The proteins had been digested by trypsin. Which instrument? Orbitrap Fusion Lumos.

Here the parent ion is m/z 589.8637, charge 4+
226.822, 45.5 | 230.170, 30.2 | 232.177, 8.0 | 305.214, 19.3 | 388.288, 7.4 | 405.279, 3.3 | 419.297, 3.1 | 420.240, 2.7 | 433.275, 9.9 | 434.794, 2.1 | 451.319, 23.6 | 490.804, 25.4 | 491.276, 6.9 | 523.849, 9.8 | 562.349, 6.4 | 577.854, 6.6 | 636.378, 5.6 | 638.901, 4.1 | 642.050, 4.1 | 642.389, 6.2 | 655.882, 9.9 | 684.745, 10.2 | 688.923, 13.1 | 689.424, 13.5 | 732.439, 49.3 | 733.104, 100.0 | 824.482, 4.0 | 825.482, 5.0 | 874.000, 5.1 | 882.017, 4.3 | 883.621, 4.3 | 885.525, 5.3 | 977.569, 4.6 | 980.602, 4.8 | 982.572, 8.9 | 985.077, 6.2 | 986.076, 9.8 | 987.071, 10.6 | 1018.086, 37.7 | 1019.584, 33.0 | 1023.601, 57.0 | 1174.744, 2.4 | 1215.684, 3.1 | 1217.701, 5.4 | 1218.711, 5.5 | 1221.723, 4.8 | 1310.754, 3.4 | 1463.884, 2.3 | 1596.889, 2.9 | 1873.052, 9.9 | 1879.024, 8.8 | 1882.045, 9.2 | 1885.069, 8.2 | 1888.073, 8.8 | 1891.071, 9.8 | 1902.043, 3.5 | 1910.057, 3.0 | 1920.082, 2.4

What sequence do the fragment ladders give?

Precursor at m/z 589.8637 and 4+, hence neutral mass 2355.426 Da.

With water plus a proton (19.018) as the starting point, the y ladder from the C-terminus reads:
y1 451.319: +432.301 = K(+304.21)
y2 883.621: +432.302 = K(+304.21)
y4 1174.744: +291.123 = a mass that would fit Q + Y
End of the y ladder to MH+: 1181.69 = an unassigned stretch

In the b series, reading runs from the N-terminus and begins at a proton (1.007):
b1 433.275: +432.268 = Q with the terminal +304.21
b3 980.602: +547.327 = a mass that would fit D + K(+304.21)
b ion 1310.754: +330.152 = an unassigned stretch
The gap from the last b ion to the whole peptide (MH+, less water) is 1027.67, which corresponds to an unassigned stretch

The complement of y 1174.744 lies 202.09 from b 980.602: a mass that would fit A + M, or C + V, or T + T
The complement of y 1174.744 lies 128.06 from b 1310.754: Q
The complement of y 883.621 lies 163.07 from b 1310.754: Y

Together the steps give (+304.21)-Q{547.327}{202.09}QYK(+304.21)K(+304.21), with each open stretch written as its mass.

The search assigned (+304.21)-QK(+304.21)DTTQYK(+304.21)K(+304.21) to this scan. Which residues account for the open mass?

547.327 = K(+304.21)D (calculated 547.329)
202.09 = TT (calculated 202.095)
Whole peptide: calculated 2355.427 Da, measured 2355.426.

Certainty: 0.99
Matched peaks: 305.214: whole tag, 405.279: a1, 433.275: b1, 451.319: y1, 490.804: b3++, 523.849: y3++, 655.882: b6++, 688.923: y6++, 689.424: y6++ M+1, 883.621: y2, 980.602: b3, 1174.744: y4, 1310.754: b6